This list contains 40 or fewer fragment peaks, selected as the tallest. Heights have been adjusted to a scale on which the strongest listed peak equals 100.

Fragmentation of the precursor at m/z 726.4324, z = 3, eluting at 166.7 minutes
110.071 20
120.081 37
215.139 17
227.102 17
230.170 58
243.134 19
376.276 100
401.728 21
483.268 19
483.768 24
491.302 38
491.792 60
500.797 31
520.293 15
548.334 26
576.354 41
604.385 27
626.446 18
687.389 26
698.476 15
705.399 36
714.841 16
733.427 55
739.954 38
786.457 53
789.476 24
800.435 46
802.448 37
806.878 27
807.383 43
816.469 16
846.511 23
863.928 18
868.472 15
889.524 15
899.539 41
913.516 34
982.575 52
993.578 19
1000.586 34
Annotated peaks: 376.276 (y1), 491.302 (y2), 604.385 (y3), 733.427 (y4), 846.511 (y5), 993.578 (y6), 687.389 (b4), 786.457 (b5), 899.539 (b6), 1000.586 (b7), 982.575 (b7-H2O), 120.081 (imm F), 230.170 (whole tag)
Proposed peptide: [TMT6plex]-NLETVLTLAFLEIDK[TMT6plex]
ID confidence: 99%
Competing matches: none in contention
Calculated mass: 2176.2761 Da; Protein's organism: Felis catus; Observed mass: 2176.275 Da

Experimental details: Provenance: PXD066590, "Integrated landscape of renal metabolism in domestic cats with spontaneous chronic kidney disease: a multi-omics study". organism=Felis catus. Sample details: material: kidney medulla. Peptides were produced with trypsin as the protease. These spectra were measured on Orbitrap Fusion Lumos.